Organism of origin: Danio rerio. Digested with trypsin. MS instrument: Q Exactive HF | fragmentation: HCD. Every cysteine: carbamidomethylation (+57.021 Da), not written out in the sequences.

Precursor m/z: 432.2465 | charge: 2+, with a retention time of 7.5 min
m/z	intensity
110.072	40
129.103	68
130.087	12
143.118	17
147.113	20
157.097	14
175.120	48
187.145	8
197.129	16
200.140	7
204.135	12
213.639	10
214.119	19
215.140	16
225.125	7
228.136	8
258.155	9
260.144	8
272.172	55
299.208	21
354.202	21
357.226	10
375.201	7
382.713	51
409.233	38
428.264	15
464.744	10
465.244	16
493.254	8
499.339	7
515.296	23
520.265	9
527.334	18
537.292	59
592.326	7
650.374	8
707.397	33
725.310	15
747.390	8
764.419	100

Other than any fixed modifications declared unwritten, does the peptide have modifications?
The answer is no.

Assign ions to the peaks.
764.419 is y(7) | 129.103 is a(2) | 537.292 is y(4) | 272.172 is y(2) | 382.713 is y(7)++ | 175.120 is y(1) | 110.072 is immonium H | 409.233 is y(3) | 707.397 is y(6) | 354.202 is y(6)++ | 214.119 is b(3) | 157.097 is b(2) | 520.265 is y(4)-NH3 | 747.390 is y(7)-NH3 | 228.136 is internal GGI | 650.374 is y(5) | 592.326 is b(6)

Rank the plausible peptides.
VGGIQHPR (0.99)

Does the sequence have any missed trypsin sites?
Count: 0.

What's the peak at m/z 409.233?
You are looking at y(3) at m/z 409.233, which corresponds to the last 3 residues (HPR), charge 1+.

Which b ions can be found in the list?
b2, b3 and b6.